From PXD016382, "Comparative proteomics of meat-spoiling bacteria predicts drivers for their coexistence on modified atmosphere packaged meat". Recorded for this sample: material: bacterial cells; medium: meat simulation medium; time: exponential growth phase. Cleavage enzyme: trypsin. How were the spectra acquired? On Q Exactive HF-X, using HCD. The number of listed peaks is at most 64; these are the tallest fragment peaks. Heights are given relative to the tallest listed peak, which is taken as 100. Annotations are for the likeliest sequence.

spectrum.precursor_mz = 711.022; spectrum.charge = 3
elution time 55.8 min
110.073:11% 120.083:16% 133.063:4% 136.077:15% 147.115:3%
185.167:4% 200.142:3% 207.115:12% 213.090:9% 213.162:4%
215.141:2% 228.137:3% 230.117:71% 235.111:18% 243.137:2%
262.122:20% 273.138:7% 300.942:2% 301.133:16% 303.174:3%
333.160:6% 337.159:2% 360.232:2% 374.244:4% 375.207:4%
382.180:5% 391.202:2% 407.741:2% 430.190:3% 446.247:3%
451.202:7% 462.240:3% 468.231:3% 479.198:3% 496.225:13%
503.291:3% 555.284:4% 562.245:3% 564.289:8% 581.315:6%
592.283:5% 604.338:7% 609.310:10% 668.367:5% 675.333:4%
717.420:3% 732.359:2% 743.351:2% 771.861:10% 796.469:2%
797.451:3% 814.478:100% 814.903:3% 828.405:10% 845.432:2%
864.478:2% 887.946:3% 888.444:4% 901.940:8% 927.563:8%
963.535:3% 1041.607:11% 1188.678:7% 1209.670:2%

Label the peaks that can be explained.
110.07,immonium H
120.08,immonium F
133.06,y1
136.08,immonium Y
213.09,y2-NH3
230.12,y2
273.14,a2
301.13,b2
360.23,internal LFV
375.21,internal FNI
430.19,b3-H2O
562.25,b4
675.33,b5
732.36,b6
743.35,b13++
771.86,b14++
828.41,b15++
901.94,b16++

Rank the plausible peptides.
1. HYFNIGIATDTDHGLFVPN [0.99]

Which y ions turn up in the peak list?
y1 and y2.

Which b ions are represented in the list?
b2, b4, b5, b6, b13, b14, b15 and b16.

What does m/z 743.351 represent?
The peak at m/z 743.351 comes from b13++, that is, the first 13 residues (HYFNIGIATDTDH), charge 2+.